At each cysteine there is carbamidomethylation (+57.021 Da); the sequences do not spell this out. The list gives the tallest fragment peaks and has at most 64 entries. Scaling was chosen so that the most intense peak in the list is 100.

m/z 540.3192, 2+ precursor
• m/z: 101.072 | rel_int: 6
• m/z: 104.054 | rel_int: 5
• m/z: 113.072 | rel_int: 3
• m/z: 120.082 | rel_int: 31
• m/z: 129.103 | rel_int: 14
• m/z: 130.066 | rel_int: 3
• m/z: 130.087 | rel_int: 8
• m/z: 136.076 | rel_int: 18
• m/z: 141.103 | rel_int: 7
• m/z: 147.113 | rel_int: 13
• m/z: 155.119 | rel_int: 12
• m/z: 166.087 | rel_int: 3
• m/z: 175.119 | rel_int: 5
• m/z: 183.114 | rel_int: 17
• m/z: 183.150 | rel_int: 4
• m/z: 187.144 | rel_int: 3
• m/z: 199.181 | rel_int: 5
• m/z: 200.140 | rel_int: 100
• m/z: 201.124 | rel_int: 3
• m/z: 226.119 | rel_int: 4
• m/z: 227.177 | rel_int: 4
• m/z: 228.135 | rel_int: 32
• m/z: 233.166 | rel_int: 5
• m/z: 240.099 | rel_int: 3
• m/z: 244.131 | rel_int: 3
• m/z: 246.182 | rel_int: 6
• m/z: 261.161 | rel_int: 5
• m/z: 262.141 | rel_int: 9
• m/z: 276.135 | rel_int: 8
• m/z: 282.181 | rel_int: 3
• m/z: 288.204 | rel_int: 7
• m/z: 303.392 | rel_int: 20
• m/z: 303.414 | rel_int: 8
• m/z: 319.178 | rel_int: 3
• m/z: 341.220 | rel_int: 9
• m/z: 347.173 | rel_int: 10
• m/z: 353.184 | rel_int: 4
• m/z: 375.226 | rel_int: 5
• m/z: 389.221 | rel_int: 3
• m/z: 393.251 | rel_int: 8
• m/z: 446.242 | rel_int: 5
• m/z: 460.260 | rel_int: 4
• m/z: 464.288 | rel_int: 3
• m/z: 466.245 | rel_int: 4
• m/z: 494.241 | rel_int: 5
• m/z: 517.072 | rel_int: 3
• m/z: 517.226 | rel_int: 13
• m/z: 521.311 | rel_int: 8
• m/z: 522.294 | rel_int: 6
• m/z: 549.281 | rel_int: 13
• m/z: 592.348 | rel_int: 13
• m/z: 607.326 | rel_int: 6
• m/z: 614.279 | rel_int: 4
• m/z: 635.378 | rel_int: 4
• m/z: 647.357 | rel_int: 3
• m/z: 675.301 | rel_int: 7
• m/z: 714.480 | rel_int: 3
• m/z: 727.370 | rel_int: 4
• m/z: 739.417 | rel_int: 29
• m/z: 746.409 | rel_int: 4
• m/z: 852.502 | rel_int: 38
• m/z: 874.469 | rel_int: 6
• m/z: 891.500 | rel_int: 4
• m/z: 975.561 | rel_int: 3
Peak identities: a2 200.140 | y8 852.502 | b2 228.135 | Imm-F 120.082 | y7 739.417 | y1-H2O 129.103 | y6 592.348 | y1 147.113 | internal-FAGA 347.173 | b3 341.220 | y1-NH3 130.087 | y3 393.251 | internal-FAG 276.135 | y5 521.311 | y2 246.182 | internal-IL-CO 199.181 | y5^2+ 261.161 | internal-IL 227.177 | internal-LFAG 389.221 | y4 464.288
Candidates:
- NILFAGAFVK (confidence 99%)
PTMs: none | Calculated monoisotopic mass: 1078.6175 Da | Matched intensity: 56% | Backbone bonds with an ion: 8 of 9 | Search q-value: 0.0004 | From protein: SD11922p (Spn55B, Q7JV69)

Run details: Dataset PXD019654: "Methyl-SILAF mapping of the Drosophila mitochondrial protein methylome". Sample source (organism): Drosophila melanogaster. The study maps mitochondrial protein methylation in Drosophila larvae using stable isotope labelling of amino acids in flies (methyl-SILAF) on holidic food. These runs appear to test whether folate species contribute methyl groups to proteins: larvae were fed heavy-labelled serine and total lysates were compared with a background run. Peptides were produced with trypsin as the protease. Precursor fragmentation: HCD.